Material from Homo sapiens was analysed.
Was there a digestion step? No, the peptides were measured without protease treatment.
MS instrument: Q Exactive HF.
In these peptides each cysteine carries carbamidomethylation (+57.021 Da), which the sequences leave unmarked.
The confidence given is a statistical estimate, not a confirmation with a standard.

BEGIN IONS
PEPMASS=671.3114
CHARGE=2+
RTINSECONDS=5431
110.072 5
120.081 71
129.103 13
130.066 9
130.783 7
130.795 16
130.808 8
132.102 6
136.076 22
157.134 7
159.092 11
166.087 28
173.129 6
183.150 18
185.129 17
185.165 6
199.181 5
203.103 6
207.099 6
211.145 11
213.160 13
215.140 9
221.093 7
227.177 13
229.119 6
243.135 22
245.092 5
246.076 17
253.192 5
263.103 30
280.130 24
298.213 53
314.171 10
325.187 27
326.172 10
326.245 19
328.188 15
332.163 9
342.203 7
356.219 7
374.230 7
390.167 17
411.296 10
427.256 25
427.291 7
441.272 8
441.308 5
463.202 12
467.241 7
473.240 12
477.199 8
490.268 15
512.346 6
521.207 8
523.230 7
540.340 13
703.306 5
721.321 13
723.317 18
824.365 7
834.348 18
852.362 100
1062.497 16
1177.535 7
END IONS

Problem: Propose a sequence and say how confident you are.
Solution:
  MPFSPYEPLNF	0.99

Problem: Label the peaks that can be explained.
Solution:
ion	m/z
b(7)	852.362
imm(F)	120.081
y(2)-NH3	263.103
y(1)	166.087
internal-PLN	325.187
y(2)	280.130
imm(Y)	136.076
b(6)	723.317
b(7)-H2O	834.348
internal-PYE	390.167
b(9)	1062.497
y(4)	490.268
internal-PFSPYE	721.321
b(4)	463.202
y(4)-NH3	473.240
internal-PFS	332.163
internal-SPYE	477.199
a(7)	824.365

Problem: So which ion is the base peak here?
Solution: The peak at m/z 852.362 comes from b(7), that is, the first 7 residues (MPFSPYE), charge 1+.

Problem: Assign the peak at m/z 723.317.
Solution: The identity of the m/z 723.317 peak is b(6): the first 6 residues (MPFSPY), charge 1+.

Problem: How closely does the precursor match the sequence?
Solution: The deviation from the calculated m/z of 671.3128 is -2.1 ppm.

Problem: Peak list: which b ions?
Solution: b4, b6, b7 and b9.